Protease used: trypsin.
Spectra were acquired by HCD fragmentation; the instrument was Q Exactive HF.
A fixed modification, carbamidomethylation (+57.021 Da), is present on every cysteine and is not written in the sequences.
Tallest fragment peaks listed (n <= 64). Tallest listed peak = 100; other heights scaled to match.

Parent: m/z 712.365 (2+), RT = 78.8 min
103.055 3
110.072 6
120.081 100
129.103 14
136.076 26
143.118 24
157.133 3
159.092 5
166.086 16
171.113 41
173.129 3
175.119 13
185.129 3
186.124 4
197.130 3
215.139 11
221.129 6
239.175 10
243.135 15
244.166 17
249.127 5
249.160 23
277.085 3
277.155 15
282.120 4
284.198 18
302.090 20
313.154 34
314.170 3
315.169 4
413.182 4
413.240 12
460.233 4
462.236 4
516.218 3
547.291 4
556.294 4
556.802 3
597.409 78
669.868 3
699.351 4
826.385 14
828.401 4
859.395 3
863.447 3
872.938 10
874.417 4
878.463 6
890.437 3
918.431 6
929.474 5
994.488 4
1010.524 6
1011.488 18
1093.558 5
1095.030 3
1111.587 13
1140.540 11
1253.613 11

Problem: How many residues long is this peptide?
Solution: 13 residues long.

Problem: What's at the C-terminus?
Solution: Phenylalanine [F].

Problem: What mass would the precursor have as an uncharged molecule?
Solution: Evaluating 2 × (m/z − 1.00728) gives 1422.715 Da.

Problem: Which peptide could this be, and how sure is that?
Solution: VALEGKPNSNTFF (confidence 0.99)

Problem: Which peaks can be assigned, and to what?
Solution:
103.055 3 ?
110.072 6 ?
120.081 100 imm F
129.103 14 ?
136.076 26 ?
143.118 24 a2
157.133 3 internal AL-28
159.092 5 ?
166.086 16 y1
171.113 41 b2
173.129 3 ?
175.119 13 ?
185.129 3 internal AL
186.124 4 internal GK
197.130 3 ?
215.139 11 internal LE-28
221.129 6 ?
239.175 10 ?
243.135 15 internal LE
244.166 17 ?
249.127 5 ?
249.160 23 ?
277.085 3 ?
277.155 15 ?
282.120 4 ?
284.198 18 b3
302.090 20 ?
313.154 34 y2
314.170 3 internal ALE
315.169 4 internal EGK
413.182 4 ?
413.240 12 b4
460.233 4 ?
462.236 4 ?
516.218 3 ?
547.291 4 b11-18^2
556.294 4 b11^2
556.802 3 ?
597.409 78 ?
669.868 3 ?
699.351 4 ?
826.385 14 y7
828.401 4 ?
859.395 3 ?
863.447 3 ?
872.938 10 ?
874.417 4 ?
878.463 6 b9-18
890.437 3 ?
918.431 6 ?
929.474 5 ?
994.488 4 ?
1010.524 6 b10
1011.488 18 y9
1093.558 5 b11-18
1095.030 3 ?
1111.587 13 b11
1140.540 11 y10
1253.613 11 y11

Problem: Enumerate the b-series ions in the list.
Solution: b2, b3, b4, b10 and b11.

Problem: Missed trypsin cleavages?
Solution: The peptide contains none.

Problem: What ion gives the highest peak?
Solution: m/z 120.081 is due to imm F, that is, the immonium ion of phenylalanine.